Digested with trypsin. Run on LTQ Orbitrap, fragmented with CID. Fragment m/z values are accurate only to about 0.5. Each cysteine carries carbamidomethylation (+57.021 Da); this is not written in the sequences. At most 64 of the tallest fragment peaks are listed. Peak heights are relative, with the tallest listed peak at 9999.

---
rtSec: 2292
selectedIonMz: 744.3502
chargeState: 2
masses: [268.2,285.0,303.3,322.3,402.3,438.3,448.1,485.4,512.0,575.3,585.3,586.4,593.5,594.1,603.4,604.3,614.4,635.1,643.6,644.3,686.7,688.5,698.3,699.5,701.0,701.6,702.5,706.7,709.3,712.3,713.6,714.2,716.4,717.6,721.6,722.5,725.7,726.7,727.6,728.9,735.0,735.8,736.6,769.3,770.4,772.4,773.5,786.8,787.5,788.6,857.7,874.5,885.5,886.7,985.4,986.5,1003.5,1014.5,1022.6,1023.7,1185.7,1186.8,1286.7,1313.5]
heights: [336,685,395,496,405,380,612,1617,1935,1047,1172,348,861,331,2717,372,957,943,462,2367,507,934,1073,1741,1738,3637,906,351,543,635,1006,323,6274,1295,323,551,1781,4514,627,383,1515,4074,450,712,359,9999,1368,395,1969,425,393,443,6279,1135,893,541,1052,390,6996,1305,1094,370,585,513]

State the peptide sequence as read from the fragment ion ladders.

Precursor: m/z 744.3502; charge: 2+; neutral mass: 1486.686 Da.

y series, read from the C-terminus, beginning at water plus a proton (19.018):
y2 322.3: +303.3 = a mass that would fit F + R, or M(+15.99) + R
y3 485.4: +163.1 = Y
y4 614.4: +129.0 = E
y6 772.4: +158.0 = a mass that would fit A + S, or G + T
y7 885.5: +113.1 = L/I
y8 1022.6: +137.1 = H
y9 1185.7: +163.1 = Y
y10 1286.7: +101.0 = T
Going from the last y ion to the whole peptide (MH+): 201.0 = a mass that would fit N + S

b ladder as read from the N-terminus, with a proton (1.007) as the base:
b? 303.3: +302.3 = a gap of unknown composition
b? 603.4: +300.1 = a mass that would fit H + Y, or N + W
b? 716.4: +113.0 = L/I
b? 787.5: +71.1 = A
b? 874.5: +87.0 = S
b? 1003.5: +129.0 = E
b? 1313.5: +310.0 = a mass that would fit F + Y, or M(+15.99) + Y
The gap from the last b ion to the whole peptide (MH+, less water) is 156.2, which corresponds to R

b 1313.5 plus y 322.3 differs from the neutral mass plus two protons by 147.1 = F

Sequence with mass gaps: {201.0}TYHLASEYFR. Mass does not tell L from I, so L stands for either.

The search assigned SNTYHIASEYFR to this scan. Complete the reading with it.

201.0 Da is SN, whose residues add up to 201.075.
Peptide mass: 1486.684 Da (calculated).

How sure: 0.99
Peak assignments: 772.4 (y6), 1022.6 (y8), 885.5 (y7), 716.4 (b6), 735.8 (prec-H2O^2), 603.4 (b5), 787.5 (b7), 512.0 (y8^2), 699.5 (b6-NH3), 701.0 (y11^2), 485.4 (y3), 773.5 (y6 M+1), 1023.7 (y8 M+1), 717.6 (b6 M+1), 585.3 (b5-H2O), 886.7 (y7 M+1), 1185.7 (y9), 1003.5 (b9), 614.4 (y4), 635.1 (y10-H2O^2), 985.4 (b9-H2O), 593.5 (y9^2), 1286.7 (y10), 1313.5 (b11), 322.3 (y2), 874.5 (b8), 788.6 (b7 M+1), 303.3 (b3), 438.3 (a4), 604.3 (b5 M+1), 1186.8 (y9 M+1)